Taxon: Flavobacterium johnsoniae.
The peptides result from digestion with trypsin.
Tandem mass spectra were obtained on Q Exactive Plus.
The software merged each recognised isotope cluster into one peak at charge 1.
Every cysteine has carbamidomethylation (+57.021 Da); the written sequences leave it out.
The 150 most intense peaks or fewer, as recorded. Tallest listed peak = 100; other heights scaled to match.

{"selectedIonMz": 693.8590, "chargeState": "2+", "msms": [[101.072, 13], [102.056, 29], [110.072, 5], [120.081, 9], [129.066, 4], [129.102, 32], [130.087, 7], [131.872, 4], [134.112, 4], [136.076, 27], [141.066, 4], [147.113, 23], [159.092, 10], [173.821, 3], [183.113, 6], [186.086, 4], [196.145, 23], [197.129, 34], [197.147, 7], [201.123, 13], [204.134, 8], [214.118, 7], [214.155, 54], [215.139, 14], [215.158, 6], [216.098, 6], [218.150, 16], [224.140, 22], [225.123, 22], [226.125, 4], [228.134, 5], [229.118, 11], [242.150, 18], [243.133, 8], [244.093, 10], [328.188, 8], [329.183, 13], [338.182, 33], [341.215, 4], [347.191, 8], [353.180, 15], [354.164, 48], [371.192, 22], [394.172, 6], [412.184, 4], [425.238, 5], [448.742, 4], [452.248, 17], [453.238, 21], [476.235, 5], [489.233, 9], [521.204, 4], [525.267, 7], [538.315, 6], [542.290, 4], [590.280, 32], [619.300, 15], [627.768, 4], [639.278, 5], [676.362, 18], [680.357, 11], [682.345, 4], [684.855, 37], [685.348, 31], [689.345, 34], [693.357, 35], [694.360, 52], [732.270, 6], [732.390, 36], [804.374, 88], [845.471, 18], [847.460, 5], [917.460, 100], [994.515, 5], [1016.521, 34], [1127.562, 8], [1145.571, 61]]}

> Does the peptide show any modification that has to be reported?
The answer is no.

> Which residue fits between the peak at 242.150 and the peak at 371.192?
Here the gap is 129.042, a match for glutamate (E) with its residue mass of 129.043.

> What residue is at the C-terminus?
Lysine, i.e. K.

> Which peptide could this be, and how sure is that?
QLEVLDVNEEAK
Conf.: 0.99
Next best: none in contention

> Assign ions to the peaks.
a(1): 101.072
imm E: 102.056
y(1)-H2O: 129.102
y(1)-NH3: 130.087
y(1): 147.113
y(2)-NH3: 201.123
int(VN): 214.118
a(2): 214.155
int(LE-CO): 215.139
a(2) isotope: 215.158
int(NE-CO): 216.098
y(2): 218.150
b(2)-H2O: 224.140
b(2)-NH3: 225.123
b(2)-NH3 isotope: 226.125
int(EV): 229.118
b(2): 242.150
int(LE): 243.133
int(NE): 244.093
int(VLD): 328.188
y(3)-H2O: 329.183
y(3): 347.191
b(3)-H2O: 353.180
b(3)-NH3: 354.164
b(3): 371.192
y(7)-NH3²⁺: 394.172
b(4)-H2O: 452.248
b(4)-NH3: 453.238
y(4): 476.235
y(5): 590.280
b(6)-H2O: 680.357
p-H2O²⁺: 684.855
y(6): 689.345
y(7): 804.374
y(8): 917.460
y(9): 1016.521
y(10)-H2O: 1127.562
y(10): 1145.571

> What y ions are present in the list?
y1, y2, y3, y4, y5, y6, y7, y8, y9 and y10.

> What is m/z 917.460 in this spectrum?
Identity of m/z 917.460: y(8) - the last 8 residues (LDVNEEAK), charge 1+.